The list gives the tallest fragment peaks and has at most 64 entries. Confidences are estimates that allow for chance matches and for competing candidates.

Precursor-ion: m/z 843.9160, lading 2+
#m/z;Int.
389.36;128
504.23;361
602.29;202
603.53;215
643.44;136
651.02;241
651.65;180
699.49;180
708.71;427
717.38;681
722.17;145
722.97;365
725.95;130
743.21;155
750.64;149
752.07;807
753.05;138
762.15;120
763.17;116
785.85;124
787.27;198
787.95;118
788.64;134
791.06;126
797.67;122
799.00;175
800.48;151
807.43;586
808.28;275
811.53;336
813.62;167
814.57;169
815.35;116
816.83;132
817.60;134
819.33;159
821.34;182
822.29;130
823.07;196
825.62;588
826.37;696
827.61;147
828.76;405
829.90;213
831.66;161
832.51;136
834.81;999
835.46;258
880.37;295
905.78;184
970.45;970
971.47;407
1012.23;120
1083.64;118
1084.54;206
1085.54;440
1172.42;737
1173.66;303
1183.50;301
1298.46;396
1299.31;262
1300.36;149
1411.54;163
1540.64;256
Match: LASDKSDYGFVDIEK
Assignment confidence: 0.99
Modifications: none
Chemical formula: C75H115N17O27
Precursor mass error: +1.5 ppm
Bond coverage: 13 of 14
Annotation: [(504.23, "y4"), (602.29, "b6"), (651.02, "y11^2"), (708.71, "y12^2"), (717.38, "b7"), (752.07, "y13^2"), (787.27, "y14^2"), (807.43, "y7"), (808.28, "y7+i"), (834.81, "precursor-18^2"), (880.37, "b8"), (970.45, "y8"), (971.47, "y8+i"), (1084.54, "b10"), (1085.54, "y9"), (1172.42, "y10"), (1183.50, "b11"), (1298.46, "b12"), (1299.31, "b12+i"), (1411.54, "b13"), (1540.64, "b14")]

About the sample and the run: Species in the dataset: Bathymodiolus thermophilus and Bathymodiolus azoricus. Recorded for this sample: material: gill tissue. Proteolysis: trypsin. Fragment tolerance: 0.5 m/z.